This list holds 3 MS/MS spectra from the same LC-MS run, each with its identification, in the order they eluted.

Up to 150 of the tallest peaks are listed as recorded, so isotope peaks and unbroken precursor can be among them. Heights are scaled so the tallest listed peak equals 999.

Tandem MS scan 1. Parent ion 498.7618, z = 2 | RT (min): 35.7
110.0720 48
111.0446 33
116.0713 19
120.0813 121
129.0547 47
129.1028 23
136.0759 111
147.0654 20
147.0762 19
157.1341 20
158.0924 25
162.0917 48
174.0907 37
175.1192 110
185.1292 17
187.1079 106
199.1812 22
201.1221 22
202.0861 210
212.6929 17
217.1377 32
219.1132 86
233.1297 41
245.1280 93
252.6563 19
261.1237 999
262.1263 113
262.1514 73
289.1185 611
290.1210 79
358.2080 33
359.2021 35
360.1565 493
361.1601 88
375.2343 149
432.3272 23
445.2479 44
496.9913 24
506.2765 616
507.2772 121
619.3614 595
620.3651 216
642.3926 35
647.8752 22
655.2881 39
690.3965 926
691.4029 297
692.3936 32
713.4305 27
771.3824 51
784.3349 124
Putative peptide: (ac)-TYAIMISR (confidence 99%)
Elemental formula: C44H73N11O13S | Monoisotopic mass: 995.5110 Da | Stretches of unproven order: T1-Y2
Annotation:
| m/z | ion |
|---|---|
| 175.1192 | y1 |
| 262.1514 | y2 |
| 375.2343 | y3 |
| 506.2765 | y4 |
| 619.3614 | y5 |
| 690.3965 | y6 |
| 158.0924 | y1-NH3 |
| 245.1280 | y2-NH3 |
| 358.2080 | y3-NH3 |
| 289.1185 | b2-H2O |
| 360.1565 | b3-H2O |
| 116.0713 | a1 |
| 157.1341 | AI-CO internal |
| 185.1292 | AI internal |
| 201.1221 | IS internal |
| 445.2479 | IMIS internal |
| 136.0759 | imm Y |
| 290.1210 | b2-H2O isotope |
| 361.1601 | b3-H2O isotope |
| 507.2772 | y4 isotope |
| 620.3651 | y5 isotope |
| 691.4029 | y6 isotope |

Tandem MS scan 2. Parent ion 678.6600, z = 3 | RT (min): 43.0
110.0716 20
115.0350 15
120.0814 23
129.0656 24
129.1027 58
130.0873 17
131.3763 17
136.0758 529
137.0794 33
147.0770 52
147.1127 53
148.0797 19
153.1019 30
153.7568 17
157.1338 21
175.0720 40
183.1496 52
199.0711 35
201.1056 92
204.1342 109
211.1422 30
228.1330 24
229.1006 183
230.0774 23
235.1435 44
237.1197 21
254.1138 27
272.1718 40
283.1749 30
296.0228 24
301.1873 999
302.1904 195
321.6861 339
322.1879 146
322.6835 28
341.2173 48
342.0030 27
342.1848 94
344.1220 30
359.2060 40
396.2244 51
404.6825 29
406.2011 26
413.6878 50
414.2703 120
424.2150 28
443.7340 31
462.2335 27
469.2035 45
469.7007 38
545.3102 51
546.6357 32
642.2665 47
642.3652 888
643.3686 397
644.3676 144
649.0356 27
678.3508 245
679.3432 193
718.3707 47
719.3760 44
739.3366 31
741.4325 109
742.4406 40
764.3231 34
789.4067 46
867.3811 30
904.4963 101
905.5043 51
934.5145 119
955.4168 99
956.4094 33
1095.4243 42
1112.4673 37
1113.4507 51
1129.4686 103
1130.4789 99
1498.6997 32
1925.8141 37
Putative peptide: SSPLGQNDNSEYVPMLPGK via the M+1 peak (confidence 85%)
Elemental formula: C87H137N23O31S | Monoisotopic mass: 2031.9572 Da | Stretches of unproven order: P3-E11
Annotation:
| m/z | ion |
|---|---|
| 147.1127 | y1 |
| 204.1342 | y2 |
| 301.1873 | y3 |
| 414.2703 | y4 |
| 545.3102 | y5 |
| 642.3652 | y6 |
| 321.6861 | y6++ |
| 741.4325 | y7 |
| 904.4963 | y8 |
| 175.0720 | b2 |
| 1129.4686 | b11 |
| 129.1027 | y1-H2O |
| 130.0873 | y1-NH3 |
| 283.1749 | y3-H2O |
| 254.1138 | b3-H2O |
| 424.2150 | b5-H2O |
| 147.0770 | a2 |
| 183.1496 | PL-CO internal |
| 201.1056 | PM-CO internal |
| 211.1422 | PL internal |
| 229.1006 | PM internal |
| 230.0774 | ND internal |
| 342.1848 | PML internal |
| 344.1220 | NDN internal |
| 396.2244 | PLGQ internal |
| 136.0758 | imm Y |
| 137.0794 | imm Y isotope |
| 302.1904 | y3 isotope |
| 322.1879 | y6++ isotope |
| 643.3686 | y6 isotope |
| 644.3676 | y6 2nd isotope |
| 742.4406 | y7 isotope |
| 905.5043 | y8 isotope |
| 1130.4789 | b11 isotope |

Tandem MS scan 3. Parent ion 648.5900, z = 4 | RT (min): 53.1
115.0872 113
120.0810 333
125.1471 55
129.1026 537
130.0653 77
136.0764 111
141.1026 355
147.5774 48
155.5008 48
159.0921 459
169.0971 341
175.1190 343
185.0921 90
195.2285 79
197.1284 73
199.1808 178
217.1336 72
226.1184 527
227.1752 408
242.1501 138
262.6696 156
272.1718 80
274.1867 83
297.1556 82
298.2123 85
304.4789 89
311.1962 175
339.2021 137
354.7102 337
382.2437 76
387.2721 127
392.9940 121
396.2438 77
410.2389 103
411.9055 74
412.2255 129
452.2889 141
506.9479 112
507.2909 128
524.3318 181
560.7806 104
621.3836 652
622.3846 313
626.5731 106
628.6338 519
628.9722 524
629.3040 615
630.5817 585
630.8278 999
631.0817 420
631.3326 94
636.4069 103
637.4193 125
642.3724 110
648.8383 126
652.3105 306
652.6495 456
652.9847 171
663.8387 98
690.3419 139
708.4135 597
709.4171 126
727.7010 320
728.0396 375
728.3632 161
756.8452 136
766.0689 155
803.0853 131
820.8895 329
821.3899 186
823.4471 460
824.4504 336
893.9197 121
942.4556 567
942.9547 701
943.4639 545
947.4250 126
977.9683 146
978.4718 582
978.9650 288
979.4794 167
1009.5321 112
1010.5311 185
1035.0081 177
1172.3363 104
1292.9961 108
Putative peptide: APQLLIAPFKEEDEWDSPHIVR via the M+1 peak (confidence 90%)
Elemental formula: C119H180N30O35 | Monoisotopic mass: 2589.3227 Da | Stretches of unproven order: F9-E14
Annotation:
| m/z | ion |
|---|---|
| 175.1190 | y1 |
| 274.1867 | y2 |
| 387.2721 | y3 |
| 524.3318 | y4 |
| 262.6696 | y4++ |
| 621.3836 | y5 |
| 311.1962 | y5++ |
| 708.4135 | y6 |
| 354.7102 | y6++ |
| 823.4471 | y7 |
| 412.2255 | y7++ |
| 1009.5321 | y8 |
| 893.9197 | y14++ |
| 942.4556 | y15++ |
| 628.6338 | y15+++ |
| 977.9683 | y16++ |
| 652.3105 | y16+++ |
| 727.7010 | y18+++ |
| 630.5817 | y21++++ |
| 169.0971 | b2 |
| 297.1556 | b3 |
| 410.2389 | b4 |
| 636.4069 | b6 |
| 560.7806 | y9-H2O++ |
| 141.1026 | a2 |
| 382.2437 | a4 |
| 185.0921 | SP internal |
| 199.1808 | LL-CO internal |
| 226.1184 | PQ internal |
| 227.1752 | LL internal |
| 242.1501 | QL internal |
| 298.2123 | LIA internal |
| 339.2021 | PQL internal |
| 452.2889 | PQLL internal |
| 120.0810 | imm F |
| 159.0921 | imm W |
| 622.3846 | y5 isotope |
| 628.9722 | y15+++ isotope |
| 629.3040 | y15+++ 2nd isotope |
| 630.8278 | y21++++ isotope |
| 631.0817 | y21++++ 2nd isotope |
| 631.3326 | y21++++ 3rd isotope |
| 652.6495 | y16+++ isotope |
| 652.9847 | y16+++ 2nd isotope |
| 709.4171 | y6 isotope |
| 728.0396 | y18+++ isotope |
| 824.4504 | y7 isotope |
| 942.9547 | y15++ isotope |
| 943.4639 | y15++ 2nd isotope |
| 978.4718 | y16++ isotope |
| 978.9650 | y16++ 2nd isotope |
| 1010.5311 | y8 isotope |

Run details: The origin of the sample is Homo sapiens. The protein sample was treated with trypsin for digestion. Ion dissociation was performed by HCD.